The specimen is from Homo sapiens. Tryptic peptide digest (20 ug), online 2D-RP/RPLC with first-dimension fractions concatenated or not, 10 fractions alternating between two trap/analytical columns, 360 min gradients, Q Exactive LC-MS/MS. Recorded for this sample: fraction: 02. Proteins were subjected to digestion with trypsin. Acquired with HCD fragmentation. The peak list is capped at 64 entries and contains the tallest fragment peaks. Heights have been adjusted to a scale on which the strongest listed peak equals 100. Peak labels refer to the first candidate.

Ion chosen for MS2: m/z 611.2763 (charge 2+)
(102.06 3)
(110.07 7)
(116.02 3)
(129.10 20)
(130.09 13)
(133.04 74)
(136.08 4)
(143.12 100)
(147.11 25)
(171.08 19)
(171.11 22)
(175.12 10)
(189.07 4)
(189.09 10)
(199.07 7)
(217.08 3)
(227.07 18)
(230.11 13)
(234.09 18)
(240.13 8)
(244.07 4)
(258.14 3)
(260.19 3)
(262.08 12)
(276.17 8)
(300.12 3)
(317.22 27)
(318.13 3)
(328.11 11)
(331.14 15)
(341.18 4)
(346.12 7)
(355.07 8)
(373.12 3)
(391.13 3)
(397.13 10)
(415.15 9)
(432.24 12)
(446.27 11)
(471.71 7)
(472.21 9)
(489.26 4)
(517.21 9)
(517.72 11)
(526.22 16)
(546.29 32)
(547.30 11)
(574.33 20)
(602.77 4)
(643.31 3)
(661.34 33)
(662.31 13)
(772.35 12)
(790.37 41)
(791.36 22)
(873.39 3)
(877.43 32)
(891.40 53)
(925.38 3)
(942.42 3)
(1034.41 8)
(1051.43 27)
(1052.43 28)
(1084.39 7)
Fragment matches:
mz,ion
147.11,y1+
260.19,y2+
317.22,y3+
432.24,y4+
489.26,y5+
546.29,y6+
891.40,y9+
1051.43,y10+
526.22,y10++
171.11,b2+
331.14,b3+
129.10,y1-H2O+
130.09,y1-NH3+
643.31,y7-H2O+
772.35,y8-H2O+
873.39,y9-H2O+
1034.41,y10-NH3+
517.21,y10-H2O++
143.12,a2+
234.09,int C(+57.02)T-CO
244.07,int C(+57.02)T-H2O
262.08,int C(+57.02)T
328.11,int TED-H2O
346.12,int TED
373.12,int C(+57.02)TE-H2O
391.13,int C(+57.02)TE
102.06,imm E
133.04,imm C(cam)
517.72,y10-H2O++ 13C
1052.43,y10+ 13C
Possible sequences:
  GIC(+57.02)TEDGGN(+0.98)GIK: very strong, 99%
Formula: C48H80N14O21S; Monoisotopic mass: 1220.5343 Da; Error: +3.1 ppm; Share of listed intensity explained: 61%; Protein match: Tyrosine-protein kinase JAK1 (JAK1, P23458); Residues: 942-953; Organism: Homo sapiens; Residues the ladder does not order: G1-I2, T4-D6